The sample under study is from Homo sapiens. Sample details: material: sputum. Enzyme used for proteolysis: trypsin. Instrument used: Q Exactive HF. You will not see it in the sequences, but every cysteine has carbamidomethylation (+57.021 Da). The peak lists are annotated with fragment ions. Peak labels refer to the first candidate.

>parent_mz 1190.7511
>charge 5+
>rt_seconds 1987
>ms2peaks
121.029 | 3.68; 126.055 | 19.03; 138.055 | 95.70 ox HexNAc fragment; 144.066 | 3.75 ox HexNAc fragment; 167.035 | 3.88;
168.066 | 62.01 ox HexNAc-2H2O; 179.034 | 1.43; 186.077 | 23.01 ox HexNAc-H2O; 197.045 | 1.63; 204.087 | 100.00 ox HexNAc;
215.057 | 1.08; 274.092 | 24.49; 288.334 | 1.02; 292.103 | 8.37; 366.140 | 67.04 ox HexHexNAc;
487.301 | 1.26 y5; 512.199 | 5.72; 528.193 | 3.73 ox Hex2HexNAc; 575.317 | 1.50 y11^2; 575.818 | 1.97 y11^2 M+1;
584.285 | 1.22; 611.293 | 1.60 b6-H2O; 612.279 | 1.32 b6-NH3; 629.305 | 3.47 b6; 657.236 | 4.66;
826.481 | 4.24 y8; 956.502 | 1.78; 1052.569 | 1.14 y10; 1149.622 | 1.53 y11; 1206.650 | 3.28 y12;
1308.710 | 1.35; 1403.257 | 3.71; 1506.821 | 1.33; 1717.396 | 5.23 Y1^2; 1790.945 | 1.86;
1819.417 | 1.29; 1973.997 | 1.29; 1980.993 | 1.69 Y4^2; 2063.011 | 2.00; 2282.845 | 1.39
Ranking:
1. TAGWNVPIGTLRPFLNWTGPPEPIEAAVAR, glycosylated (about 2718 Da of glycan, composition uncertain), taking the precursor as the M+1 isotope peak: 0.90
Precursor neutral mass: 5948.719 Da